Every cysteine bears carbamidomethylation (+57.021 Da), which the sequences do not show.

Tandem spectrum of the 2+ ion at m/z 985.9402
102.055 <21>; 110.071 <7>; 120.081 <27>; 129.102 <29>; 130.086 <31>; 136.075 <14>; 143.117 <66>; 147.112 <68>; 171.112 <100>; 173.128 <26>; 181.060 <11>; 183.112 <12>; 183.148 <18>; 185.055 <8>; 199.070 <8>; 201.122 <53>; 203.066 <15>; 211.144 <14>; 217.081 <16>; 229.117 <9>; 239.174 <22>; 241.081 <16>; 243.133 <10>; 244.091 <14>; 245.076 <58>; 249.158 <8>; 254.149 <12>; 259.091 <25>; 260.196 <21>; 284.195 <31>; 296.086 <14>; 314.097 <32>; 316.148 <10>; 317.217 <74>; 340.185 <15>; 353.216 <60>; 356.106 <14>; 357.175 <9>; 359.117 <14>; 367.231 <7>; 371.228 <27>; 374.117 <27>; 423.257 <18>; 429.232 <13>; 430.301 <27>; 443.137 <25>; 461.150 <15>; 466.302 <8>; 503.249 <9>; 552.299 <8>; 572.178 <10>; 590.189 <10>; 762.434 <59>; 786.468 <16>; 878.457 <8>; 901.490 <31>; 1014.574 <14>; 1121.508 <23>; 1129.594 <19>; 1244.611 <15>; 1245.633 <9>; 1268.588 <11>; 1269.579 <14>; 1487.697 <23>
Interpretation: ESDEELFEDDPIEYIK
Assignment confidence: high
Monoisotopic mass: 1969.8680 Da | Precursor error: -1.1 ppm | Intensity explained: 33% | Protein match: Importin-alpha export receptor (DASC09_061090, A0AAV5QUX6) | Residues: 352-367 | Order taken from the database: E1-S2, D3-E4, F7-D10, P11-I12
Peak identities: 102.06 is a1 | 120.08 is imm F | 129.10 is y1-18 | 130.09 is y1-17 | 136.08 is imm Y | 147.11 is y1 | 199.07 is b2-18 | 217.08 is b2 | 260.20 is y2 | 314.10 is b3-18 | 340.19 is internal-PIE | 356.11 is internal-DEE-18 | 374.12 is internal-DEE | 423.26 is y3 | 443.14 is b4-18 | 461.15 is b4 | 503.25 is internal-PIEY | 552.30 is y4 | 572.18 is b5-18 | 590.19 is b5 | 762.43 is y6 | 1268.59 is y10

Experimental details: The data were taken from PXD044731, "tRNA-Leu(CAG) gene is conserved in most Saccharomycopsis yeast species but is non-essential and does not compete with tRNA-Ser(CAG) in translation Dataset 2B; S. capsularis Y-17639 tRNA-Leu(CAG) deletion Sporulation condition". The sample analysed here came from Saccharomycopsis capsularis. Sample details: strain: NRRL Y-17639; genotype: tRNA-Leu(CAG) deletion; material: cells; treatment: sporulation condition; medium: YM agar; time: 24 days at 25 °C. Digestion protease: trypsin. Mass spectrometer: Q Exactive. Multiply charged fragments may be listed at their singly charged m/z, since the data were charge-deconvoluted.